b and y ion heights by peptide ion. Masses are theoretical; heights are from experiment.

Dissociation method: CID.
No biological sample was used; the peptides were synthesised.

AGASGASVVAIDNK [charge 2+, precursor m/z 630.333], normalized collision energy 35
200.103|2 b3+
261.156|30 y2+
287.135|7 b4+
344.156|7 b5+
376.183|90 y3+
415.194|20 b6+
458.759|3 y9++
487.269|1 y10++
489.267|48 y4+
502.226|15 b7+
530.785|20 y11++
560.304|88 y5+
566.304|17 y12++
594.815|7 y13++
601.294|35 b8+
659.372|100 y6+
700.362|60 b9+
758.441|39 y7+
771.400|33 b10+
845.473|89 y8+
884.484|69 b11+
916.510|25 y9+
973.531|46 y10+
999.511|40 b12+
1060.563|22 y11+
1113.553|11 b13+
1131.600|4 y12+

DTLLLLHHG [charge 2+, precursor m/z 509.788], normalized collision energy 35
213.098|19 y2+
217.082|9 b2+
232.124|1 y4++
288.666|1 y5++
330.166|35 b3+
345.208|5 y6++
350.157|27 y3+
401.750|45 y7++
443.250|38 b4+
452.274|30 y8++
463.241|66 y4+
472.272|30 b8++
556.334|21 b5+
576.325|100 y5+
669.418|11 b6+
689.409|74 y6+
802.493|18 y7+
806.477|13 b7+
903.541|1 y8+
943.536|1 b8+

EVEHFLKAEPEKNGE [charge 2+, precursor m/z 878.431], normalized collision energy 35
319.125|2 y3+
358.161|1 b3+
437.201|1 y8++
447.220|15 y4+
495.220|7 b4+
501.249|1 y9++
542.277|2 b9++
576.262|4 y5+
590.803|1 b10++
631.325|1 y11++
642.288|24 b5+
655.325|12 b11++
673.315|100 y6+
699.854|43 y12++
719.372|20 b12++
755.372|28 b6+
764.376|9 y13++
776.394|26 b13++
802.358|12 y7+
804.904|44 b14++
873.395|1 y8+
883.467|1 b7+
954.504|12 b8+
1001.490|21 y9+
1083.547|71 b9+
1114.574|23 y10+
1180.600|1 b10+
1261.642|15 y11+
1309.642|9 b11+
1437.737|6 b12+

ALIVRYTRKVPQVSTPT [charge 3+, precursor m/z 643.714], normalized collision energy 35
185.128|1 b2+
217.118|15 y2+
277.195|1 b5++
298.213|1 b3+
318.166|2 y3+
397.281|1 b4+
405.198|1 y4+
409.250|1 b7++
478.774|1 y9++
487.301|1 b8++
551.348|2 b9++
553.382|1 b5+
556.825|2 y10++
600.882|5 b10++
607.349|1 y11++
632.325|26 y6+
649.409|1 b11++
688.880|1 y12++
713.438|3 b12++
716.445|1 b6+
729.378|2 y7+
762.972|21 b13++
766.931|1 y13++
806.488|11 b14++
816.465|1 y14++
817.493|1 b7+
828.446|1 y8+
857.012|100 b15++
873.007|2 y15++
905.539|1 b16++
929.549|1 y16++
956.541|1 y9+
973.594|1 b8+
1101.689|1 b9+
1200.758|1 b10+
1213.690|1 y11+
1425.869|1 b12+

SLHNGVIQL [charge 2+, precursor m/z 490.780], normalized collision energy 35
201.123|1 b2+
255.127|1 b5++
260.160|20 y2+
338.182|6 b3+
361.203|6 b7++
373.245|16 y3+
425.233|100 b8++
447.264|2 y8++
452.225|2 b4+
472.313|16 y4+
509.247|1 b5+
529.334|1 y5+
608.315|30 b6+
643.377|3 y6+
721.399|55 b7+
780.436|2 y7+
849.458|26 b8+
893.520|1 y8+

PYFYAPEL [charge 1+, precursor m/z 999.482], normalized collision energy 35
358.197|10 y3+
408.192|13 b3+
429.234|9 y4+
571.255|14 b4+
592.298|3 y5+
642.292|100 b5+
739.345|7 b6+
739.366|7 y6+
868.388|13 b7+
902.429|1 y7+

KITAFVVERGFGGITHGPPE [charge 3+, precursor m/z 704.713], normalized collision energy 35
242.186|2 b2+
245.113|5 y2+
281.173|1 b5++
319.151|1 y6++
342.166|12 y3+
343.234|3 b3+
380.242|1 b7++
399.187|7 y4+
404.203|1 y8++
414.271|1 b4+
506.248|1 y10++
522.814|2 b9++
536.246|3 y5+
551.324|1 b10++
561.340|3 b5+
612.810|5 y12++
624.859|1 b11++
637.294|4 y6+
653.369|2 b12++
660.408|4 b6+
677.331|3 y13++
681.880|4 b13++
726.865|7 y14++
738.422|3 b14++
750.378|1 y7+
759.476|1 b7+
776.399|11 y15++
788.946|5 b15++
807.400|2 y8+
849.934|22 y16++
857.475|19 b16++
864.421|14 y9+
885.986|30 b17++
888.519|1 b8+
934.513|5 b18++
935.976|100 y18++
983.039|8 b19++
992.518|61 y19++
1011.489|1 y10+
1044.620|1 b9+
1068.511|2 y11+
1101.641|1 b10+
1224.612|1 y12+
1248.710|1 b11+
1353.655|1 y13+
1362.753|1 b13+
1452.723|1 y14+
1475.837|1 b14+
1576.885|1 b15+

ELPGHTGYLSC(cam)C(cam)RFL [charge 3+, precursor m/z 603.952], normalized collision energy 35
243.134|6 b2+
279.170|4 y2+
298.155|2 y4++
318.161|1 b6++
340.187|1 b3+
378.170|11 y5++
397.208|1 b4+
421.686|20 y6++
428.203|1 b8++
435.271|5 y3+
478.228|8 y7++
484.745|4 b9++
528.261|6 b10++
534.267|1 b5+
559.760|1 y8++
588.270|2 y9++
595.302|23 y4+
608.277|1 b11++
635.315|1 b6+
638.794|1 y10++
688.292|1 b12++
692.336|1 b7+
707.324|1 y11++
755.333|20 y5+
766.343|3 b13++
784.361|100 y13++
839.877|7 b14++
840.903|7 y14++
842.365|29 y6+
855.400|1 b8+
955.449|2 y7+
968.484|2 b9+
1055.516|1 b10+
1118.512|1 y8+
1175.534|1 y9+
1215.546|1 b11+
1276.581|1 y10+

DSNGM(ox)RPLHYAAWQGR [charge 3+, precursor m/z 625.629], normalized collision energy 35
175.119|1 y1+
203.066|1 b2+
232.140|3 y2+
273.643|2 y4++
309.161|1 y5++
317.109|1 b3+
339.137|1 b6++
360.199|7 y3+
374.131|2 b4+
387.664|1 b7++
426.212|5 y7++
444.206|3 b8++
494.741|25 y8++
512.735|59 b9++
521.166|2 b5+
546.278|38 y4+
551.283|1 y9++
594.267|77 b10++
599.809|18 y10++
617.315|69 y5+
629.785|6 b11++
665.304|36 b12++
677.860|14 y11++
688.353|100 y6+
751.378|4 y12++
758.344|7 b13++
774.320|1 b7+
779.888|28 y13++
836.910|12 y14++
850.884|7 b15++
851.416|87 y7+
880.426|1 y15++
887.404|20 b8+
988.475|5 y8+
1024.463|10 b9+
1101.559|1 y9+
1187.526|1 b10+
1198.612|1 y10+
1258.563|1 b11+
1329.600|1 b12+

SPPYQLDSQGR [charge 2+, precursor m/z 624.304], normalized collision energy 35
175.119|1 y1+
185.092|4 b2+
232.140|3 y2+
281.633|1 y5++
282.145|3 b3+
360.199|3 y3+
402.204|1 y7++
445.208|8 b4+
447.231|22 y4+
483.736|1 y8++
532.262|100 y9++
562.258|27 y5+
573.267|14 b5+
580.788|67 y10++
675.342|35 y6+
686.351|13 b6+
801.378|11 b7+
803.401|28 y7+
888.410|1 b8+
966.464|19 y8+
1016.468|3 b9+
1063.517|90 y9+
1073.490|1 b10+
1160.569|1 y10+

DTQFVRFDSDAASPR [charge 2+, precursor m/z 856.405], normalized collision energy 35
272.172|1 y2+
345.140|1 b3+
352.172|1 y7++
359.204|2 y3+
430.241|1 y4+
483.220|2 y9++
492.209|2 b4+
501.278|48 y5+
505.241|1 b8++
561.270|1 y10++
591.277|1 b5+
606.270|1 b10++
610.805|1 y11++
616.305|1 y6+
641.789|1 b11++
677.307|1 b12++
684.339|2 y12++
703.337|29 y7+
747.378|3 b6+
748.368|2 y13++
769.350|1 b14++
798.892|100 y14++
818.364|4 y8+
894.447|6 b7+
965.432|7 y9+
1009.474|30 b8+
1096.506|11 b9+
1121.533|1 y10+
1211.533|49 b10+
1220.602|1 y11+
1282.570|1 b11+
1353.607|3 b12+
1367.670|1 y12+
1440.639|5 b13+
1537.692|1 b14+

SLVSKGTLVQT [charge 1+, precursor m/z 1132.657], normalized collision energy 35
347.193|1 y3+
387.224|2 b4+
460.277|1 y4+
515.319|5 b5+
561.324|1 y5+
572.340|5 b6+
618.346|2 y6+
673.388|12 b7+
746.441|18 y7+
786.472|42 b8+
833.473|32 y8+
885.540|100 b9+
932.541|10 y9+
1013.599|80 b10+
1045.625|1 y10+

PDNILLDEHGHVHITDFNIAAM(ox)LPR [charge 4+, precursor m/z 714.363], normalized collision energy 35
213.087|1 b2+
272.172|6 y2+
302.168|5 y5++
327.130|2 b3+
337.686|7 y6++
385.256|6 y3+
394.228|4 y7++
440.214|5 b4+
447.558|1 b12+++
493.244|1 b13+++
505.598|1 y13+++
530.939|3 b14+++
532.291|17 y4+
538.620|1 y14+++
564.622|1 b15+++
584.307|2 y15+++
603.314|61 y16+++
603.328|61 y5+
621.299|2 b11++
649.000|5 y17+++
651.987|7 b17+++
666.382|2 b6+
670.833|6 b12++
674.365|84 y6+
690.001|67 b18+++
692.014|12 y18+++
727.696|31 b19+++
730.357|3 y19+++
739.363|4 b13++
751.375|28 b20+++
775.054|10 b21+++
781.409|3 b7+
787.449|11 y7+
795.905|5 b14++
805.746|6 y21+++
807.427|2 y14++
824.065|15 b22+++
843.441|6 y22+++
846.429|3 b15++
875.956|6 y15++
894.111|1 b24+++
901.492|3 y8+
903.942|8 b16++
910.452|3 b8+
919.797|2 y24+++
972.997|1 y17++
977.476|9 b17++
1034.498|100 b18++
1047.510|1 b9+
1048.561|2 y9+
1091.040|34 b19++
1104.532|1 b10+
1126.558|6 b20++
1151.573|1 y20++
1235.595|3 b22++
1241.591|1 b11+
1264.635|1 y11+
1264.658|1 y22++
1340.659|1 b12+
1340.663|1 b24++
1477.718|1 b13+

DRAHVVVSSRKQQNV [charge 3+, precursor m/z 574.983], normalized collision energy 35
172.090|1 b3++
232.129|5 y2+
240.619|6 b4++
272.135|6 b2+
290.154|45 b5++
339.688|60 b6++
343.172|9 b3+
360.188|11 y3+
389.222|50 b7++
430.241|6 y7++
432.738|16 b8++
473.757|22 y8++
476.254|11 b9++
480.231|71 b4+
488.246|25 y4+
523.291|27 y9++
554.305|100 b10++
579.300|26 b5+
616.341|18 y5+
618.352|73 b11++
622.359|17 y11++
678.368|47 b6+
682.381|56 b12++
690.889|37 y12++
726.408|37 y13++
746.411|58 b13++
772.442|8 y6+
777.437|24 b7+
803.432|13 b14++
804.458|19 y14++
859.474|7 y7+
864.469|1 b8+
946.506|18 y8+
1045.575|23 y9+
1107.602|1 b10+
1144.643|6 y10+